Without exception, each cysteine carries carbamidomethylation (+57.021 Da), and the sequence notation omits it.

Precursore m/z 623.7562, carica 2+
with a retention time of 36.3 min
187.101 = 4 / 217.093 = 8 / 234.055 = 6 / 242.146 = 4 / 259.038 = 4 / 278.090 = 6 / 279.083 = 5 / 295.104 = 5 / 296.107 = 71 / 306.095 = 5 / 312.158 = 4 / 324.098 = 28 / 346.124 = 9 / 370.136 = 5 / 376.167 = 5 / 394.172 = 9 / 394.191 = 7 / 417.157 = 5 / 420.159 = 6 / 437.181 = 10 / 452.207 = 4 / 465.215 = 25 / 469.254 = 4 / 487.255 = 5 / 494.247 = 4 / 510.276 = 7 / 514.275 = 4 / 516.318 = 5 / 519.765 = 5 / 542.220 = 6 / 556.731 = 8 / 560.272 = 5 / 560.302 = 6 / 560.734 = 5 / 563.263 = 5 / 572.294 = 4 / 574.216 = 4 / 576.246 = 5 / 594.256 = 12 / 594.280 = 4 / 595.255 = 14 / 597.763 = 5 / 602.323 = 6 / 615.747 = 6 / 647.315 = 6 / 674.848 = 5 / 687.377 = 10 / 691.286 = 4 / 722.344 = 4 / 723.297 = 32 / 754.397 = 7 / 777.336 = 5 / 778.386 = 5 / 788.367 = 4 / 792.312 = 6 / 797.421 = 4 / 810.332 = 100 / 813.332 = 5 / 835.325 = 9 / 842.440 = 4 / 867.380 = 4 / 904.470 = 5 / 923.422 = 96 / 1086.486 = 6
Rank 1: CYISEEACSK
Posterior probability: 99%
Elemental formula: C50H79N13O20S2
Share of listed intensity explained: 63%
Bonds covered: 7 of 9
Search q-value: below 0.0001
Protein match: Uncharacterized endoplasmic reticulum membrane protein C1709.03 (SPBC1709.03, O74728)
Residues: 319-328
Organism: Schizosaccharomyces pombe
Neutral mass: 1245.498 Da
Assigned peaks:
187.101 = 4 = ? / 217.093 = 8 = ? / 234.055 = 6 = ? / 242.146 = 4 = ? / 259.038 = 4 = ? / 278.090 = 6 = ? / 279.083 = 5 = ? / 295.104 = 5 = ? / 296.107 = 71 = a2 / 306.095 = 5 = b2-H2O / 312.158 = 4 = ? / 324.098 = 28 = b2 / 346.124 = 9 = int(SEE) / 370.136 = 5 = ? / 376.167 = 5 = y3-H2O / 394.172 = 9 = y3 / 394.191 = 7 = ? / 417.157 = 5 = ? / 420.159 = 6 = ? / 437.181 = 10 = b3 / 452.207 = 4 = ? / 465.215 = 25 = y4 / 469.254 = 4 = ? / 487.255 = 5 = ? / 494.247 = 4 = ? / 510.276 = 7 = ? / 514.275 = 4 = ? / 516.318 = 5 = ? / 519.765 = 5 = ? / 542.220 = 6 = ? / 556.731 = 8 = ? / 560.272 = 5 = ? / 560.302 = 6 = ? / 560.734 = 5 = ? / 563.263 = 5 = ? / 572.294 = 4 = ? / 574.216 = 4 = ? / 576.246 = 5 = y5-H2O / 594.256 = 12 = y5 / 594.280 = 4 = ? / 595.255 = 14 = ? / 597.763 = 5 = ? / 602.323 = 6 = ? / 615.747 = 6 = ? / 647.315 = 6 = ? / 674.848 = 5 = ? / 687.377 = 10 = ? / 691.286 = 4 = ? / 722.344 = 4 = ? / 723.297 = 32 = y6 / 754.397 = 7 = ? / 777.336 = 5 = ? / 778.386 = 5 = ? / 788.367 = 4 = ? / 792.312 = 6 = y7-H2O / 797.421 = 4 = ? / 810.332 = 100 = y7 / 813.332 = 5 = ? / 835.325 = 9 = b7-H2O / 842.440 = 4 = ? / 867.380 = 4 = ? / 904.470 = 5 = ? / 923.422 = 96 = y8 / 1086.486 = 6 = y9

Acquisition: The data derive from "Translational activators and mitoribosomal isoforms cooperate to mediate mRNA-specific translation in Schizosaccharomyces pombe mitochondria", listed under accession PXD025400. The sample was prepared from Schizosaccharomyces pombe 927. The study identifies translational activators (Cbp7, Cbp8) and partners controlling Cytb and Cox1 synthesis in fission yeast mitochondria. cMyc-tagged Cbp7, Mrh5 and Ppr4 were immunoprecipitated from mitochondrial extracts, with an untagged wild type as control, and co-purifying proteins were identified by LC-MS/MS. The sample: material: mitochondria; extract: anti-cMyc immunoprecipitate. Digestion protease: trypsin. What were the spectra measured on? timsTOF Pro.